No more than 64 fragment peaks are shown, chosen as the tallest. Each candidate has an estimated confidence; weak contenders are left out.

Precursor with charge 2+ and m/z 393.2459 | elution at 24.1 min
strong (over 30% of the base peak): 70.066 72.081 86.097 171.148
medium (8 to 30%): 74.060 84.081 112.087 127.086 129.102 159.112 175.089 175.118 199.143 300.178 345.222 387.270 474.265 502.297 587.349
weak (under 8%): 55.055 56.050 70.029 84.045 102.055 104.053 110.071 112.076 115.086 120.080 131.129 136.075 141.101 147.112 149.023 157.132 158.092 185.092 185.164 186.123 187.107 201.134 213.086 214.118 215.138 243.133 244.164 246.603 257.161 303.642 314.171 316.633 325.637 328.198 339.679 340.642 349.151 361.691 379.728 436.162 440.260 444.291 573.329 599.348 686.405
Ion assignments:
| m/z | ion |
|---|---|
| 72.081 | immonium V |
| 86.097 | immonium L/I |
| 171.148 | a(2) |
| 175.118 | y(1) |
| 587.349 | y(5) |
| 345.222 | y(3) |
| 112.087 | immonium R-NH3 |
| 199.143 | b(2) |
| 474.265 | y(4) |
| 158.092 | y(1)-NH3 |
| 84.045 | immonium E-H2O |
| 102.055 | immonium E |
| 243.133 | internal IE |
| 328.198 | y(3)-NH3 |
| 215.138 | internal IE-CO |
| 257.161 | y(2)-NH3 |
| 314.171 | internal IEA |
Proposed peptide: VVIEAVR
Posterior probability: 0.90
Also possible: none found
Mods: none | Monoisotopic mass: 784.4807 Da | Share of listed intensity explained: 47% | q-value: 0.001 | Source protein: Putative Extracellular ligand-binding receptor (NITMOv2_3703, A0A0K2GGK7) | Protein positions: 593-599 | Organism: Nitrospira moscoviensis | Observed mass: 784.477 Da

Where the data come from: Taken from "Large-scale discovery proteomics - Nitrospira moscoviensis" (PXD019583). The sample was obtained from Nitrospira moscoviensis. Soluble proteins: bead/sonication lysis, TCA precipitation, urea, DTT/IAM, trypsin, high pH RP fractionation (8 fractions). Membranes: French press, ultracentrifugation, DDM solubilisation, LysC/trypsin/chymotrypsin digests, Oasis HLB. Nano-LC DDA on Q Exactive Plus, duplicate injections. Conditions of this sample: run type: fraction series; strain: M-1; genome: NZ_CP011801.1; material: cells; medium: NOB mineral salts medium with nitrite; setting: membrane bioreactor, steady state; extract: soluble protein fraction, high pH reversed-phase fractionated; fraction: high pH fraction 3. The peptides result from digestion with trypsin.